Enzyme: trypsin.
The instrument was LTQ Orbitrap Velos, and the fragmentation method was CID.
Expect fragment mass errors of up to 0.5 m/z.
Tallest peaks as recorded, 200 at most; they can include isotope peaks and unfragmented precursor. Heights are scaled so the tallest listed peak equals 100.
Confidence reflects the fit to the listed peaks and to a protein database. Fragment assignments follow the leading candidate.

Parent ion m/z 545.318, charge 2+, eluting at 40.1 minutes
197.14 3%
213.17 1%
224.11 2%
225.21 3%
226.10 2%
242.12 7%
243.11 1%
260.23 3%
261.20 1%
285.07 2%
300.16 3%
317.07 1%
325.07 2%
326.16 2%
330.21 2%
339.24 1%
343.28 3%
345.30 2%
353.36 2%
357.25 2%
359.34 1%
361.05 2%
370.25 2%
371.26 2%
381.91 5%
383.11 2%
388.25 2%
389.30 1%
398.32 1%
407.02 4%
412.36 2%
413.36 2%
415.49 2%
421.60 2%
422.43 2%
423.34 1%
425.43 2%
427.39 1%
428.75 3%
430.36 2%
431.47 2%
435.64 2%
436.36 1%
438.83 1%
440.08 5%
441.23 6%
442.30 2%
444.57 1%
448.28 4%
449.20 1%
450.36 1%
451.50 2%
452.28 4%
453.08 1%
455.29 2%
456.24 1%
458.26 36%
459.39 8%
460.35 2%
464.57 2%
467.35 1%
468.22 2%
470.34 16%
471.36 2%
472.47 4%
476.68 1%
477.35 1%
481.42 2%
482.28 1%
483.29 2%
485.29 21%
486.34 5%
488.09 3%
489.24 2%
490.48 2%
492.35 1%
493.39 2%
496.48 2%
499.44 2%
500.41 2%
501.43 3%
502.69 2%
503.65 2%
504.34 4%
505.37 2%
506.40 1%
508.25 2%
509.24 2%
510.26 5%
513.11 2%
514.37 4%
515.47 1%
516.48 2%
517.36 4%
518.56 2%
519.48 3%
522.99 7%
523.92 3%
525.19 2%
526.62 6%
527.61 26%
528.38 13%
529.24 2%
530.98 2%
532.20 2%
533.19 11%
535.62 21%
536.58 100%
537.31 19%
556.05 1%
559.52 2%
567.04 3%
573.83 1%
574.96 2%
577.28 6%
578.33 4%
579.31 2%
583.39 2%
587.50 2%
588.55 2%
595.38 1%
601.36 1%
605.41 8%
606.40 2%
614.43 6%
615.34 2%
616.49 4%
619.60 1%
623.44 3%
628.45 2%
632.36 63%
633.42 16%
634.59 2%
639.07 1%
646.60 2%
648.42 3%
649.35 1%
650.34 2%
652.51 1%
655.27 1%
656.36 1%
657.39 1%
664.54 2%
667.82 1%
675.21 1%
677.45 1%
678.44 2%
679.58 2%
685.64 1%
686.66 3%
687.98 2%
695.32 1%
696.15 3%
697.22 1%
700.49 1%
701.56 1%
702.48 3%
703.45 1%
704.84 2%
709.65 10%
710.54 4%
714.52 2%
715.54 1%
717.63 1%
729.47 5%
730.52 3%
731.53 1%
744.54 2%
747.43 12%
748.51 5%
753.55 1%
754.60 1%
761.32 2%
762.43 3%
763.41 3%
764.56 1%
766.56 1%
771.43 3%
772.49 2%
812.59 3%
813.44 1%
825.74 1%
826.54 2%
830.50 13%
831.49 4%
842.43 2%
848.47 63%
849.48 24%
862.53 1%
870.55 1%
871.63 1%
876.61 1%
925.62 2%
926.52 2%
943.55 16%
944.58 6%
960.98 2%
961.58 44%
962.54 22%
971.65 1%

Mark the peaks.
260.23 y2 +LK, 485.29 y4 +PQ, 632.36 y5 +F, 747.43 y6 +D, 848.47 y7 +T, 961.58 y8 +L, 343.28 b3 +KLT, 458.26 b4 +D, 605.41 b5 +F, 702.48 b6 +P, 830.50 b7 +Q, 943.55 b8 +L, 371.26 y3-NH3, 225.21 b2-NH3, 441.23 b4-NH3, 926.52 b8-NH3, 536.58 precursor-H2O++, 459.39 b4 13C, 486.34 y4 13C, 606.40 b5 13C, 633.42 y5 13C, 703.45 b6 13C, 748.51 y6 13C, 849.48 y7 13C, 962.54 y8 13C

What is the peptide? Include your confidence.
KLTDFPQLK
Confidence in the match: very strong

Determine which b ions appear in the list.
b3, b4, b5, b6, b7 and b8.

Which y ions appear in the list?
y2, y4, y5, y6, y7 and y8.